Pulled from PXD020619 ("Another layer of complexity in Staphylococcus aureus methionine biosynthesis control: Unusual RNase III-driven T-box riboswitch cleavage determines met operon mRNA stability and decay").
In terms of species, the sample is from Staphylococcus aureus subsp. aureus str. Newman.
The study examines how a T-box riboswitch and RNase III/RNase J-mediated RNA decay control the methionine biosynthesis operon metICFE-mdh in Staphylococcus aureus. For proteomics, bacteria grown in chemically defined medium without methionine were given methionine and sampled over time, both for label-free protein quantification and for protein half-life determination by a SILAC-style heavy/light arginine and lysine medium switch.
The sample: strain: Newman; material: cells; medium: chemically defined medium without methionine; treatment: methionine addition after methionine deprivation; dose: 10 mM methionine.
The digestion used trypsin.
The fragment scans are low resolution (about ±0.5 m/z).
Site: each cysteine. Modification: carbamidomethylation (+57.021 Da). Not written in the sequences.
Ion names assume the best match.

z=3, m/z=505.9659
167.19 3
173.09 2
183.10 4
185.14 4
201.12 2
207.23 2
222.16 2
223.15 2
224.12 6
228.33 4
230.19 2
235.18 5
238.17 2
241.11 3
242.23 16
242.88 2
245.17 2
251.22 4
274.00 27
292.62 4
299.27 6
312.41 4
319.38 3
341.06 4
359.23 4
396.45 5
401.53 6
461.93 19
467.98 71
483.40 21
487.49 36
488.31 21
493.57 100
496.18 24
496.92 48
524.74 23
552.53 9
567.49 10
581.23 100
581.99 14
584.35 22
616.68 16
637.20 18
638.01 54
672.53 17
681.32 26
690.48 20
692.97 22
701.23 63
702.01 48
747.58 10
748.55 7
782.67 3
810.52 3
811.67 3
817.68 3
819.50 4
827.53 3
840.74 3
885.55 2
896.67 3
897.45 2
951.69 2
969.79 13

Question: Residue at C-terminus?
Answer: It is lysine (K).

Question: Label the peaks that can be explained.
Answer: 581.23 b10(2+); 638.01 b11(2+); 681.32 b12(2+); 524.74 b9(2+); 672.53 b12-H2O(2+); 242.23 y2; 969.79 y9; 224.12 y2-H2O; 840.74 y8; 167.19 b2(2+)

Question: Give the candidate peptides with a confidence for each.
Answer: R(+10.01)R(+10.01)VDELTSALISK(+8.01) (0.95)